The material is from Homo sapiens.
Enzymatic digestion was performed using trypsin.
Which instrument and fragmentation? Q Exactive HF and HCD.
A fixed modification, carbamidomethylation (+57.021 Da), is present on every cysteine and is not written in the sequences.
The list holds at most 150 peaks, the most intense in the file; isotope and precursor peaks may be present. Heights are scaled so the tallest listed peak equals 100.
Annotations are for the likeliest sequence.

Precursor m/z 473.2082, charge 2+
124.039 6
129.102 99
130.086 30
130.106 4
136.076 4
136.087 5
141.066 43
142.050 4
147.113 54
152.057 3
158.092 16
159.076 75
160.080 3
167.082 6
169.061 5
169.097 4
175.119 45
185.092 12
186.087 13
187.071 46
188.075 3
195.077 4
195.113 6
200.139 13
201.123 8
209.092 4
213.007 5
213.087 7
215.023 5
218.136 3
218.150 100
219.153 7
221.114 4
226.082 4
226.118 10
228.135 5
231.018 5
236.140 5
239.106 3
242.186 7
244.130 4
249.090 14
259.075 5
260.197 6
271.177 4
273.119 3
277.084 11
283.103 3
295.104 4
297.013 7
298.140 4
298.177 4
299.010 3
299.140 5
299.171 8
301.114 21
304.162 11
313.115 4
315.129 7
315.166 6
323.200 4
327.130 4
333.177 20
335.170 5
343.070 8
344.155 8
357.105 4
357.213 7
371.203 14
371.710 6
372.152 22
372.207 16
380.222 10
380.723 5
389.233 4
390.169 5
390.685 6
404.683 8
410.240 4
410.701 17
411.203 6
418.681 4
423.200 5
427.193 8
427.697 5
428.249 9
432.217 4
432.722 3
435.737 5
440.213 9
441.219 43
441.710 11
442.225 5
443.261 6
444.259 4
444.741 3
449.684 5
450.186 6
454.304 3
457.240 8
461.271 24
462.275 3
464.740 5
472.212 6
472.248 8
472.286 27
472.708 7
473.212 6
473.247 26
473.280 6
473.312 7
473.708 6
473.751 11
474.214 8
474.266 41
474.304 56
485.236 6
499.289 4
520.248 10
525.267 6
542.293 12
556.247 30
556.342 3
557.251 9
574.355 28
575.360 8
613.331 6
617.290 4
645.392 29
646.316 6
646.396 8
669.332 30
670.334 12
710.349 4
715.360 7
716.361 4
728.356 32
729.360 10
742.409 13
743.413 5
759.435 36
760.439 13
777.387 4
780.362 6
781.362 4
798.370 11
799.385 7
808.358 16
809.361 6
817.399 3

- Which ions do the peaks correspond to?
  175.119 y1
304.162 y2
441.219 y3
556.247 y4
669.332 y5
335.170 y5++
798.370 y6
277.084 b2
390.169 b3
158.092 y1-NH3
780.362 y6-H2O
390.685 y6-H2O++
213.087 b2-CH4SO
259.075 b2-H2O
249.090 a2
442.225 y3 13C
557.251 y4 13C
670.334 y5 13C
781.362 y6-H2O 13C

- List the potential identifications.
  M[Oxidation]ELDHER, probability 99%

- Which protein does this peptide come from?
  Mitogen-activated protein kinase 8 (MAPK8, P45983), residues 121 to 127; it is shared, with other genes numbering 2.